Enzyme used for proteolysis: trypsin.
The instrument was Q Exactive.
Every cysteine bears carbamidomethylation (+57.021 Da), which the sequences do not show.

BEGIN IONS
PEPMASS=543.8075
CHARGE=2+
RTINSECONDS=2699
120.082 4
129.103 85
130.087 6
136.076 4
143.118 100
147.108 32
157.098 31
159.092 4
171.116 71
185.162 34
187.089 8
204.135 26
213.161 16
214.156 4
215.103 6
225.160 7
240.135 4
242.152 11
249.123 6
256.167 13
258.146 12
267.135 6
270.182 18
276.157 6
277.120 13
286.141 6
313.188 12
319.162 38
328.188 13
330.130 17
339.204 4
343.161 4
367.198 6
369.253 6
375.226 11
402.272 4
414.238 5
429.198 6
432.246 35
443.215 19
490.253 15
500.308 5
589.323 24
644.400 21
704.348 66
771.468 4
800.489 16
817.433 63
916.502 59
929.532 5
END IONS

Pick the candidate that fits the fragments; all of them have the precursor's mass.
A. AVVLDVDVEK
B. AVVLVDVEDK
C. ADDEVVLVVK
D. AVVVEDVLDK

Result: A, AVVLDVDVEK. Per candidate, the matched b and y ions number 9 for A, 6 for B, 0 for C and 7 for D.

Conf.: very strong, 99%
Peak assignments: 276.157 y2 | 375.226 y3 | 490.253 y4 | 589.323 y5 | 704.348 y6 | 817.433 y7 | 916.502 y8 | 171.116 b2 | 270.182 b3 | 129.103 y1-H2O | 130.087 y1-NH3 | 258.146 y2-H2O | 143.118 a2 | 213.161 int. VL | 215.103 int. DV | 328.188 int. VLD | 330.130 int. DVD | 429.198 int. DVDV | 443.215 int. LDVD